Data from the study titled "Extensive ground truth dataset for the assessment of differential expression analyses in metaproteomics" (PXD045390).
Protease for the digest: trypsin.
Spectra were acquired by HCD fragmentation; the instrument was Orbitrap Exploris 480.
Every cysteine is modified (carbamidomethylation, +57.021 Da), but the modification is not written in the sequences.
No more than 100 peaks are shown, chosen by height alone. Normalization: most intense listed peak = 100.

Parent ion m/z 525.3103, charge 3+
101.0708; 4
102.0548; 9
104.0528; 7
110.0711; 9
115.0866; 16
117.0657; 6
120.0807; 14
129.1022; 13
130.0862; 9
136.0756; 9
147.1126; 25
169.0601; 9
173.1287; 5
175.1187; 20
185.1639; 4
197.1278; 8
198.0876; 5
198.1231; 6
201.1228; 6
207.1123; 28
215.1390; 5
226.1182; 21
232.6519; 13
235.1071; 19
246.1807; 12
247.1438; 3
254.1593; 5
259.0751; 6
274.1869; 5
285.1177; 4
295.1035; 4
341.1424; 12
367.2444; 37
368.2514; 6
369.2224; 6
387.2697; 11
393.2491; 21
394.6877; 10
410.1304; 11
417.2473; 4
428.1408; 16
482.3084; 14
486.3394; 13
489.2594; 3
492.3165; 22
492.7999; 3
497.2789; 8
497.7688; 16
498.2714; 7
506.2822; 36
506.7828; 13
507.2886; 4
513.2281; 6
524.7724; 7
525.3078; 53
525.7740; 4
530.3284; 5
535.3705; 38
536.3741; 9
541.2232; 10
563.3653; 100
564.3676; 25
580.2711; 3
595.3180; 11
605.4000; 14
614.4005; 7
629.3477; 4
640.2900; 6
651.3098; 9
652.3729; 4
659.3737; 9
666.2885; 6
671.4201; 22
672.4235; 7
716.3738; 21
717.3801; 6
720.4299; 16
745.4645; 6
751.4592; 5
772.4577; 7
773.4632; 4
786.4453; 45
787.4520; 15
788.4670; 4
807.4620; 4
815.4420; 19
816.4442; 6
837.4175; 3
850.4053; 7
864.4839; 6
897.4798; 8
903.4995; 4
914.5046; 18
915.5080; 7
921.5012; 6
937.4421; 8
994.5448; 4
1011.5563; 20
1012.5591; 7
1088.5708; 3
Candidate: RPLPVPQDGQVLVR (99%)
Mods: none
Chemical formula: C70H120N22O19
Matched intensity: 50%
Bond coverage: 12 of 13
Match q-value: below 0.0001
Precursor neutral mass: 1572.909 Da
Order not fixed by the main ion series: R1-P2
Assigned peaks: 563.3653 b5+, 525.3078 precursor+++, 786.4453 y7+, 535.3705 a5+, 367.2444 b3+, 506.2822 y9++, 564.3676 b5+ M+1, 671.4201 y6+, 1011.5563 y9+, 175.1187 y1+, 914.5046 y8+, 497.7688 y9-NH3++, 787.4520 y7+ M+1, 506.7828 y9++ M+1, 486.3394 y4+, 232.6519 b4++, 341.1424 internal PQD, 387.2697 y3+, 536.3741 a5+ M+1, 897.4798 y8-NH3+, 497.2789 y9-H2O++, 672.4235 y6+ M+1, 1012.5591 y9+ M+1, 915.5080 y8+ M+1, 614.4005 y5+, 498.2714 y9-NH3++ M+1, 368.2514 b3+ M+1, 254.1593 b2+, 274.1869 y2+, 507.2886 y9++ M+2, 101.0708 imm Q, 652.3729 y12-NH3++, 903.4995 b8+
Probably mixed in: EGGSDIVFVK (2+, m/z 525.78): 147.1126 y1+, 246.1807 y2+, 393.2491 y3+, 492.3165 y4+, 605.4000 y5+, 720.4299 y6+, 807.4620 y7+, 864.4839 y8+, 921.5012 y9+